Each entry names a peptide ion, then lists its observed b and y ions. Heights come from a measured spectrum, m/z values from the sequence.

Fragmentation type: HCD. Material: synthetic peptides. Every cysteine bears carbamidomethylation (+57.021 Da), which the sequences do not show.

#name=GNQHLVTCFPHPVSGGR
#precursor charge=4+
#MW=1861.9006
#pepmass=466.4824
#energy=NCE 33
|ProductMz|Relative intensity|assignment|
|---|---|---|
|172.072|4|b2+|
|175.119|3|y1+|
|286.661|11|y6++|
|289.162|2|y3+|
|355.191|20|y7++|
|376.194|18|y4+|
|403.717|17|y8++|
|437.189|6|b4+|
|475.262|8|y5+|
|477.251|8|y9++|
|550.273|8|b5+|
|557.267|11|y10++|
|572.315|100|y6+|
|607.790|13|y11++|
|649.342|5|b6+|
|657.325|4|y12++|
|709.374|11|y7+|
|713.867|2|y13++|
|806.427|35|y8+|
|953.495|5|y9+|

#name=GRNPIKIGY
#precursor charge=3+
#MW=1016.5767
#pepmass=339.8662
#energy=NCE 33
|ProductMz|Relative intensity|assignment|
|---|---|---|
|182.081|24|y1+|
|214.130|31|b2+|
|239.103|9|y2+|
|328.173|100|b3+|
|345.713|4|y6++|
|352.187|5|y3+|
|418.759|1|b8++|
|425.226|8|b4+|
|480.282|34|y4+|
|538.310|6|b5+|
|593.366|5|y5+|
|666.405|2|b6+|

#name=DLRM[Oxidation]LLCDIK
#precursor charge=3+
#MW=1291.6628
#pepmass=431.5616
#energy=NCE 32
|ProductMz|Relative intensity|assignment|
|---|---|---|
|147.113|45|y1+|
|193.113|5|b3++|
|229.118|6|b2+|
|260.197|87|y2+|
|266.631|24|b4++|
|268.131|3|y4++|
|323.173|5|b5++|
|375.224|15|y3+|
|385.219|32|b3+|
|517.244|6|b8++|
|532.255|53|b4+|
|532.783|13|y8++|
|535.254|100|y4+|
|645.339|67|b5+|
|648.339|27|y5+|
|758.423|8|b6+|
|761.423|4|y6+|
|918.454|3|b7+|

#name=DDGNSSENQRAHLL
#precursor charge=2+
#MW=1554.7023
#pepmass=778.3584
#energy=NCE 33
|ProductMz|Relative intensity|assignment|
|---|---|---|
|132.102|2|y1+|
|231.061|52|b2+|
|245.186|23|y2+|
|288.083|25|b3+|
|382.245|30|y3+|
|402.126|21|b4+|
|426.246|2|y7++|
|453.282|9|y4+|
|489.158|20|b5+|
|534.283|6|y9++|
|552.221|5|b10++|
|577.799|13|y10++|
|587.740|4|b11++|
|609.383|24|y5+|
|634.821|4|y11++|
|656.269|100|b12++|
|663.331|34|y12++|
|712.811|30|b13++|
|720.845|12|y13++|
|737.442|17|y6+|
|851.485|33|y7+|
|980.527|23|y8+|
|1067.559|37|y9+|
|1103.435|12|b10+|
|1154.591|28|y10+|
|1174.472|27|b11+|
|1268.634|4|y11+|
|1311.531|7|b12+|
|1325.656|2|y12+|

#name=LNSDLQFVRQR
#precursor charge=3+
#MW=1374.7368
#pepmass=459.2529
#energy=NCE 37
|ProductMz|Relative intensity|assignment|
|---|---|---|
|175.119|21|y1+|
|228.134|10|b2+|
|279.677|2|y4++|
|303.178|10|y2+|
|315.166|2|b3+|
|353.211|8|y5++|
|417.241|14|y6++|
|430.193|3|b4+|
|459.279|3|y3+|
|473.783|100|y7++|
|531.296|14|y8++|
|558.347|4|y4+|
|574.812|49|y9++|
|631.834|48|y10++|
|705.415|7|y5+|
|833.474|3|y6+|
|1061.585|1|y8+|

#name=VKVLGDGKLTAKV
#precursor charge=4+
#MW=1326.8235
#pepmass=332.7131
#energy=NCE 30
|ProductMz|Relative intensity|assignment|
|---|---|---|
|118.086|51|y1+|
|228.171|100|b2+|
|246.181|91|y2+|
|266.179|3|y5++|
|317.218|49|y3+|
|327.239|56|b3+|
|330.226|13|y6++|
|358.737|64|y7++|
|410.259|11|y12+++|
|416.250|27|y8++|
|418.266|72|y4+|
|440.323|4|b4+|
|444.761|61|y9++|
|501.303|41|y10++|
|531.350|73|y5+|
|550.837|6|y11++|
|659.445|5|y6+|
|716.466|16|y7+|
|831.493|4|y8+|
|888.515|28|y9+|
|1001.599|8|y10+|

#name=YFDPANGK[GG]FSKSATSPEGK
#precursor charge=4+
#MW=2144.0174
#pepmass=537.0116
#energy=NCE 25
|ProductMz|Relative intensity|assignment|
|---|---|---|
|147.113|7|y1+|
|204.134|19|y2+|
|215.618|5|y4++|
|259.134|3|y5++|
|309.658|2|y6++|
|311.139|30|b2+|
|426.166|30|b3+|
|430.230|22|y4+|
|452.740|5|y9++|
|460.909|3|y12+++|
|479.916|8|y13+++|
|496.256|10|y10++|
|517.262|14|y5+|
|517.930|7|y14+++|
|523.219|10|b4+|
|541.609|3|y15+++|
|569.791|33|y11++|
|573.960|100|y16+++|
|594.256|10|b5+|
|612.302|64|y17+++|
|618.309|27|y6+|
|661.325|15|y18+++|
|689.346|9|y7+|
|690.859|10|y12++|
|719.370|29|y13++|
|765.320|3|b7+|
|776.378|42|y8+|
|811.910|9|y15++|
|860.437|19|y16++|

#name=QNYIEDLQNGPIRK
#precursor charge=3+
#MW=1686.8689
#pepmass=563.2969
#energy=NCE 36
|ProductMz|Relative intensity|assignment|
|---|---|---|
|147.113|27|y1+|
|243.109|19|b2+|
|285.690|12|y5++|
|406.172|10|b3+|
|463.283|10|y8++|
|513.351|31|y4+|
|519.256|8|b4+|
|520.796|12|y9++|
|570.372|73|y5+|
|585.317|23|y10++|
|641.859|8|y11++|
|684.415|100|y6+|
|723.391|10|y12++|
|812.474|44|y7+|
|925.558|13|y8+|
|1040.585|13|y9+|
|1169.627|27|y10+|

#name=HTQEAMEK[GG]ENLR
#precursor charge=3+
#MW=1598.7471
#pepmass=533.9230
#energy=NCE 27
|ProductMz|Relative intensity|assignment|
|---|---|---|
|175.119|22|y1+|
|239.114|15|b2+|
|248.611|5|b4++|
|284.130|12|b5++|
|288.203|10|y2+|
|349.650|1|b6++|
|367.172|6|b3+|
|387.217|33|y5++|
|402.246|33|y3+|
|414.171|2|b7++|
|451.738|16|y6++|
|517.258|22|y7++|
|531.289|100|y4+|
|535.240|13|b8++|
|552.777|6|y8++|
|567.252|93|b5+|
|599.761|5|b9++|
|656.783|4|b10++|
|698.293|54|b6+|
|713.325|6|b11++|
|731.851|11|y11++|
|773.426|55|y5+|
|827.335|30|b7+|
|902.469|46|y6+|
|1033.510|16|y7+|
|1104.547|4|y8+|
|1233.589|2|y9+|

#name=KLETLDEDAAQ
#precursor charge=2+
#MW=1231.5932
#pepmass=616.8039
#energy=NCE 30
|ProductMz|Relative intensity|assignment|
|---|---|---|
|147.076|100|y1+|
|218.114|29|y2+|
|242.186|3|b2+|
|289.151|2|y3+|
|371.229|4|b3+|
|472.277|1|b4+|
|472.732|3|b8++|
|508.251|4|b9++|
|585.361|7|b5+|
|700.388|5|b6+|
|829.430|5|b7+|
|944.457|16|b8+|
|1015.494|26|b9+|
|1086.531|31|b10+|

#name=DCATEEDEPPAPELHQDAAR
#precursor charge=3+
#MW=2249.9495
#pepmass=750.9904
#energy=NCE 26
|ProductMz|Relative intensity|assignment|
|---|---|---|
|175.119|2|y1+|
|276.065|15|b2+|
|317.193|5|y3+|
|347.102|9|b3+|
|448.150|8|b4+|
|518.762|12|y9++|
|560.279|3|y5+|
|577.192|2|b5+|
|602.807|5|y11++|
|651.333|100|y12++|
|697.338|5|y6+|
|706.235|2|b6+|
|715.855|7|y13++|
|773.368|15|y14++|
|821.262|3|b7+|
|837.890|20|y15++|
|902.411|20|y16++|
|950.304|5|b8+|
|952.935|22|y17++|
|988.453|22|y18++|
|1036.517|13|y9+|
|1107.554|2|y10+|
|1204.607|6|y11+|
|1301.660|4|y12+|